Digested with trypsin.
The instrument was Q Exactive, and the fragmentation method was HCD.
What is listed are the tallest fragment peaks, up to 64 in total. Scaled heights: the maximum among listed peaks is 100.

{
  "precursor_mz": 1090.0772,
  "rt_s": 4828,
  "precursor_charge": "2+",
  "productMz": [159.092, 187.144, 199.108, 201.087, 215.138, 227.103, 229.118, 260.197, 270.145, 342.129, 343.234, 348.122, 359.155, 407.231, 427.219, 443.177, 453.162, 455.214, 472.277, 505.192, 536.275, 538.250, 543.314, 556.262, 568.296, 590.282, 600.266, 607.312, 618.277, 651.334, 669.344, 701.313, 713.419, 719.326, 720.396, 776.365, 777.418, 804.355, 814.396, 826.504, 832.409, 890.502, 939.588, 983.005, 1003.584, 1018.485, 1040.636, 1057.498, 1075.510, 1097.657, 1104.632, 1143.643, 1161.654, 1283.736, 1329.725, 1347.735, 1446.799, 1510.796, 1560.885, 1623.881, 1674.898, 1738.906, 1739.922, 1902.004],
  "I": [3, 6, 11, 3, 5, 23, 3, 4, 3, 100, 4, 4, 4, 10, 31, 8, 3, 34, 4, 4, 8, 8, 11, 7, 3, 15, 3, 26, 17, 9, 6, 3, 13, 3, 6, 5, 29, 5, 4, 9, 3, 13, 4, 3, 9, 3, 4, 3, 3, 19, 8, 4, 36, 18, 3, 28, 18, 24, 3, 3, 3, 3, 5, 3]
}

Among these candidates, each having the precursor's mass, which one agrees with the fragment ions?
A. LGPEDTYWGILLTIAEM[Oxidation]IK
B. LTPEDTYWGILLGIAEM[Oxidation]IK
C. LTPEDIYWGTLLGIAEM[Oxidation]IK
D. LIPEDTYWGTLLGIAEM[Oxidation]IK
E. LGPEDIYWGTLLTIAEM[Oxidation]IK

LTPEDIYWGTLLGIAEM[Oxidation]IK, candidate C.

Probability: 99%
Matched peaks: 260.197 = y2; 407.231 = y3; 536.275 = y4; 607.312 = y5; 720.396 = y6; 777.418 = y7; 890.502 = y8; 1003.584 = y9; 1104.632 = y10; 1161.654 = y11; 1347.735 = y12; 1510.796 = y13; 1623.881 = y14; 1738.906 = y15; 983.005 = y17²⁺; 215.138 = b2; 556.262 = b5; 669.344 = b6; 832.409 = b7; 1018.485 = b8; 1075.510 = b9; 343.234 = y3-CH4SO; 472.277 = y4-CH4SO; 543.314 = y5-CH4SO; 590.282 = y5-NH3; 713.419 = y7-CH4SO; 826.504 = y8-CH4SO; 939.588 = y9-CH4SO; 1040.636 = y10-CH4SO; 1097.657 = y11-CH4SO; 1143.643 = y11-H2O; 1283.736 = y12-CH4SO; 1329.725 = y12-H2O; 1446.799 = y13-CH4SO; 538.250 = b5-H2O; 651.334 = b6-H2O; 814.396 = b7-H2O; 1057.498 = b9-H2O; 187.144 = a2; 199.108 = internal-TP; 201.087 = internal-AE; 227.103 = internal-PE; 229.118 = internal-DI; 342.129 = internal-PED; 348.122 = internal-AEM[Oxidation]; 443.177 = internal-TPED; 455.214 = internal-PEDI; 618.277 = internal-PEDIY; 804.355 = internal-PEDIYW; 159.092 = immonium W; 1739.922 = y15 iso1